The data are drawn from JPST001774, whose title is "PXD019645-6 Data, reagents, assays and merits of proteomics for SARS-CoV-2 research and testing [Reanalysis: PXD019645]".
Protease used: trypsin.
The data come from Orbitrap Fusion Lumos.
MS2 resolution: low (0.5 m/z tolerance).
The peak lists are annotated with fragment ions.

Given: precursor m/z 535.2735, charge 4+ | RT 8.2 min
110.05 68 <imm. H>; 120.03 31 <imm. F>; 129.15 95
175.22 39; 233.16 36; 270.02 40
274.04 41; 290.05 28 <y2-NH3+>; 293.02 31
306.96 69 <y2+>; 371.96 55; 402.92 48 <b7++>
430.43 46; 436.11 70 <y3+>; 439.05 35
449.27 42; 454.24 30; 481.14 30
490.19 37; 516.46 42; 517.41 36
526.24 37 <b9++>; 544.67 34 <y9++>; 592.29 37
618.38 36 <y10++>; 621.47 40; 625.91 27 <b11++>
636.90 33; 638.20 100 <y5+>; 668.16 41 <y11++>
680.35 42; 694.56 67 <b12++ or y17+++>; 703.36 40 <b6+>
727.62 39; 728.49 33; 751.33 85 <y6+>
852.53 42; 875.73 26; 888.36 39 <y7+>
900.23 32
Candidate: GLRTFKTVFAEHISDEC[+57.0215]K (99%)
Elemental formula: C94H148N26O29S | Calculated mass: 2137.0626 Da | Precursor mass error: +1.1 ppm | Matched intensity: 46% | Backbone bonds with an ion: 9 of 17 | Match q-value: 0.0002 | Neutral mass: 2137.065 Da | Stretches of unproven order: G1-K6, A10-E11, S14-D15, C17-K18